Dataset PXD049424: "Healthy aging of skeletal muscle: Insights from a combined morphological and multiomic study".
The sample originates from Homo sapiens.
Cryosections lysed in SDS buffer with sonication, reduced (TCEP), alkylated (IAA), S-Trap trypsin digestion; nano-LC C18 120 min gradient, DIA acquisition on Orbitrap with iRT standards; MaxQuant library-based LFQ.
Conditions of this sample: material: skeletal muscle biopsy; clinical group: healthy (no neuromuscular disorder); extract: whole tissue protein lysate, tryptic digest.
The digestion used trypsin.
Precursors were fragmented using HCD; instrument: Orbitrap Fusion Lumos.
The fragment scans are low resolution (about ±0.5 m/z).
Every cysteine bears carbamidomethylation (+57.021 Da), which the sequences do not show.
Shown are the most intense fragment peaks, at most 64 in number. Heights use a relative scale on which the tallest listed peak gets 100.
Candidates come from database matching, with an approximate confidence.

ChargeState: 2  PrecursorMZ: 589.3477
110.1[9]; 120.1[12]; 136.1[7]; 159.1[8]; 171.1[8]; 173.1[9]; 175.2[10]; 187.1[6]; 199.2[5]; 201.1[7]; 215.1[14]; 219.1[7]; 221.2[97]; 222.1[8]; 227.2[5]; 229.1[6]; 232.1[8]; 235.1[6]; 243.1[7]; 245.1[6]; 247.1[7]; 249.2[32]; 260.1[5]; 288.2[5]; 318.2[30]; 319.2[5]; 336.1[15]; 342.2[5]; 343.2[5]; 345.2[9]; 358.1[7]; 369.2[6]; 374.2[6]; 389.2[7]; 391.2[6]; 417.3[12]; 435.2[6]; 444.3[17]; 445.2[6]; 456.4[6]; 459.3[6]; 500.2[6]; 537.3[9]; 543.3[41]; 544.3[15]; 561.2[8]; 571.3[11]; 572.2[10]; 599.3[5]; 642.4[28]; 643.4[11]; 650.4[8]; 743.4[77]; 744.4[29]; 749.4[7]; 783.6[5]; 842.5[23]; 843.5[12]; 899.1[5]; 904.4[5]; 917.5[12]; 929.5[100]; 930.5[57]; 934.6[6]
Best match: TFSVTVVVIGR, probability 99%
PTMs: none
Calculated mass: 1176.6867 Da
Mass error: -4.9 ppm
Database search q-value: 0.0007
Source protein: Titin (TTN, Q8WZ42)
Location: 29657-29667
Organism: Homo sapiens
Residues the ladder does not order: T1-F2
Annotated peaks: imm(F) (120.1), y1 (175.2), y2-NH3 (215.1), a2 (221.2), y2 (232.1), b2 (249.2), b3-H2O (318.2), b3 (336.1), y3 (345.2), b4-H2O (417.3), b4 (435.2), y4 (444.3), y4+i (445.2), y5 (543.3), y5+i (544.3), y6 (642.4), y6+i (643.4), y7 (743.4), y7+i (744.4), y8 (842.5), y8+i (843.5), y9 (929.5), y9+i (930.5)